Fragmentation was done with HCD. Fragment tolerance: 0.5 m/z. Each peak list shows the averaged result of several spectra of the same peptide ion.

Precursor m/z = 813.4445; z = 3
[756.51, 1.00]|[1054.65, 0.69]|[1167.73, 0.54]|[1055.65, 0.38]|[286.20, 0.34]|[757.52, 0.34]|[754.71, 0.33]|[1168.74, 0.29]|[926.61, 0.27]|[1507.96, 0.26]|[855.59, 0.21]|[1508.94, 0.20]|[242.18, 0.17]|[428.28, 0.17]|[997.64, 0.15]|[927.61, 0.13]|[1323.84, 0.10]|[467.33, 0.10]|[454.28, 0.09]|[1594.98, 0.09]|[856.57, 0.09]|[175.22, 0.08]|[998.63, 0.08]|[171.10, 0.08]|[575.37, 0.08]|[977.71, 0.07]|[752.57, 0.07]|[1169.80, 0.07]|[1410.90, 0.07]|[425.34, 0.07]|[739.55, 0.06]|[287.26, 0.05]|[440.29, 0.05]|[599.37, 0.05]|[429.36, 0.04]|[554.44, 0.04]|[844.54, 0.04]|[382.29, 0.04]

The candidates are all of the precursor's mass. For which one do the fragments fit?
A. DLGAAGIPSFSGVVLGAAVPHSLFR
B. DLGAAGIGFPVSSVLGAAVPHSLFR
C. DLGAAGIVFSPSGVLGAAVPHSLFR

C, i.e. DLGAAGIVFSPSGVLGAAVPHSLFR. The matched b and y ions number 10 for A, 11 for B and 16 for C.

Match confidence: 0.99
Peak annotations:
175.22  y_1
286.20  b_3
428.28  b_5
429.36  b_5 13C
467.33  b_6-18
739.55  y_6-17
754.71  y_15^2+
756.51  y_6
757.52  y_6 13C
844.54  b_9
855.59  y_7
856.57  y_7 13C
926.61  y_8
927.61  y_8 13C
977.71  y_19^2+
997.64  y_9
998.63  y_9 13C
1054.65  y_10
1055.65  y_10 13C
1167.73  y_11
1168.74  y_11 13C
1323.84  y_13
1410.90  y_14
1507.96  y_15
1508.94  y_15 13C
1594.98  y_16